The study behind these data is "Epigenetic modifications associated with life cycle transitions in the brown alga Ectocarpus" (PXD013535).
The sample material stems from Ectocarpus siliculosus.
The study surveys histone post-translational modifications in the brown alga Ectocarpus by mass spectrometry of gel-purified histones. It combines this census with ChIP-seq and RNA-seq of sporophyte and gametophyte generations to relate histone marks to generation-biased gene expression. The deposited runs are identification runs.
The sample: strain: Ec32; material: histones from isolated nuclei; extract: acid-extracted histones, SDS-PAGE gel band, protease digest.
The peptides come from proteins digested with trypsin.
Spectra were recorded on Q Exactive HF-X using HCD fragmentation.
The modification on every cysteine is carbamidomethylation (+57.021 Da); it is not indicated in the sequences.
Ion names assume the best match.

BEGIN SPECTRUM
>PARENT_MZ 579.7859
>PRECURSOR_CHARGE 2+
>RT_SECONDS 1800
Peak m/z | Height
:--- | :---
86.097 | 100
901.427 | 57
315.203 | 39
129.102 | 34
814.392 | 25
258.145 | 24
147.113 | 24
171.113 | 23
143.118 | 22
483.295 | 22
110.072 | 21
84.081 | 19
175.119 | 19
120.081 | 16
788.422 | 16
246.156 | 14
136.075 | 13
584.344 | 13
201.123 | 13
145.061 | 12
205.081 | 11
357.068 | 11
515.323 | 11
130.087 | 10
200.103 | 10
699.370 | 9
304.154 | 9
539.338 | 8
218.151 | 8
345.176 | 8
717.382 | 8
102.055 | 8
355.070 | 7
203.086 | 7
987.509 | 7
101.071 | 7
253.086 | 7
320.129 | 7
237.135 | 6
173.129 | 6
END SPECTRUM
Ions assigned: 147.113 = y1 +K, 218.151 = y2 +A, 315.203 = y3 +P, 483.295 = y5 +PA, 584.344 = y6 +T, 699.370 = y7 +D, 814.392 = y8 +D, 901.427 = y9 +S, 145.061 = b2 +SG, 258.145 = b3 +L, 345.176 = b4 +S, 129.102 = y1-H2O, 130.087 = y1-NH3, 201.123 = y2-NH3, 143.118 = internal GL-CO, 171.113 = internal GL, 84.081 = imm K-NH3, 86.097 = imm L/I
Candidate sequences:
* SGLSDDTPAPAK [confident]
Elemental formula: C48H79N13O20; Calculated mass: 1157.5564 Da; Matched intensity: 67%; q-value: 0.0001; Source protein: RxLR effector protein (Esi_0022_0100, D8LIG5); Protein's organism: Ectocarpus siliculosus; Measured neutral mass: 1157.557 Da